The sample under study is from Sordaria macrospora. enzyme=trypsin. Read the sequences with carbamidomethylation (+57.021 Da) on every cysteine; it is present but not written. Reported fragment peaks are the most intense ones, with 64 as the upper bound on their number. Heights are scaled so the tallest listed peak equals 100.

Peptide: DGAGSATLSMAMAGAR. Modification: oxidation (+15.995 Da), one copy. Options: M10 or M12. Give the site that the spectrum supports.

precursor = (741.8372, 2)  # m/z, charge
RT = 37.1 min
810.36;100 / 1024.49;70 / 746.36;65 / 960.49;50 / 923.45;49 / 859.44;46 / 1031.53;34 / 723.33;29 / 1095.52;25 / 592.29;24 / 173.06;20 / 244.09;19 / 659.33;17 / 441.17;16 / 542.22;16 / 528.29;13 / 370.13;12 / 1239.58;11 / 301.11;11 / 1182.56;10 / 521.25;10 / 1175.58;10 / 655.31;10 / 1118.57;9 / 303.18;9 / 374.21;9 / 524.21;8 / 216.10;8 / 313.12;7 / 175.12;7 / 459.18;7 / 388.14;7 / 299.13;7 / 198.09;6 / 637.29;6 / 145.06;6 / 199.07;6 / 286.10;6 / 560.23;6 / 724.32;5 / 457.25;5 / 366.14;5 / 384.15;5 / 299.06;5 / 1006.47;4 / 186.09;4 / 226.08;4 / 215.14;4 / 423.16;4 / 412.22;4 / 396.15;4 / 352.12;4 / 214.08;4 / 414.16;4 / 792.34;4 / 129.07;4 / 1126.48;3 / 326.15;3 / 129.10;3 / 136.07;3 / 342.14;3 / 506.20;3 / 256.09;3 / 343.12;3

The peptide is DGAGSATLSMAM[+15.9949]AGAR, with the modification on M12. The site that agrees with y5 at 521.25 and y6 at 592.29 is M12 and not M10.

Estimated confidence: 99%
Peak labels: int GA = 129.07, a2 = 145.06, b2 = 173.06, y1 = 175.12, int GAG = 186.09, int TL = 215.14, a3 = 216.10, b3-H2O = 226.08, b3 = 244.09, b4 = 301.11, y3 = 303.18, b5-H2O = 370.13, y4 = 374.21, b5 = 388.14, b6-H2O = 441.17, y5-CH4SO = 457.25, b6 = 459.18, y5 = 521.25, y6-CH4SO = 528.29, b7-H2O = 542.22, b7 = 560.23, y6 = 592.29, b8-H2O = 655.31, y7-CH4SO = 659.33, y7 = 723.33, y8-CH4SO = 746.36, y8-H2O = 792.34, y8 = 810.36, y9-CH4SO = 859.44, y9 = 923.45, y10-CH4SO = 960.49, y10 = 1024.49, y11-CH4SO = 1031.53, y11 = 1095.52, y13-CH4SO = 1175.58, y12 = 1182.56, y13 = 1239.58